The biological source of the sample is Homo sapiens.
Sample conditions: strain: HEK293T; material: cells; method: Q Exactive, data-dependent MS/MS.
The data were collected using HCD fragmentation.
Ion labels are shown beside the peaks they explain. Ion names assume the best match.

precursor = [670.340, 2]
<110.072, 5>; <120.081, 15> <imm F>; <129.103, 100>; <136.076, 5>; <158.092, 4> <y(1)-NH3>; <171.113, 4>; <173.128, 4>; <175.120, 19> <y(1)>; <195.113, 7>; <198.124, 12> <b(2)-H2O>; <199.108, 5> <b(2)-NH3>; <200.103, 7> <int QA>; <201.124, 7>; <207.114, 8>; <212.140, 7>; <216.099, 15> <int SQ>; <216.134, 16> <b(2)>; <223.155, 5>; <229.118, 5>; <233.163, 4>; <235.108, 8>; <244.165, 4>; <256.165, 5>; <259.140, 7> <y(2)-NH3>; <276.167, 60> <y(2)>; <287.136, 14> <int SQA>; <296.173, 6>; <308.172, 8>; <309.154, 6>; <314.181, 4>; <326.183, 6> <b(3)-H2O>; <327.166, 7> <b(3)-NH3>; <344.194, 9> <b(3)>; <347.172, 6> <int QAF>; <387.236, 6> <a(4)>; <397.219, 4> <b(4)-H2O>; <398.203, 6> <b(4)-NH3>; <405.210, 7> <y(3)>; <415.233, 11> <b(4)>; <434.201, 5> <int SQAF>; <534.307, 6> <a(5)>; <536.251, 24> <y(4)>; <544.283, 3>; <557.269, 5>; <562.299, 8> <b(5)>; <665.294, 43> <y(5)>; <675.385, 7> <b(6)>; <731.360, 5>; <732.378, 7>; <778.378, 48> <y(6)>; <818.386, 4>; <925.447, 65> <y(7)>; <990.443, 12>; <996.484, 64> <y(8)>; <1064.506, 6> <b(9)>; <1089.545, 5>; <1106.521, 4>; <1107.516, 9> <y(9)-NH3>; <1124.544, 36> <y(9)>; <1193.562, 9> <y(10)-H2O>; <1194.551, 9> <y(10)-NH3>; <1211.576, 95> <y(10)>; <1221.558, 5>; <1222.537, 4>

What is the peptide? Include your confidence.
1) KSQAFIEMETR [firm]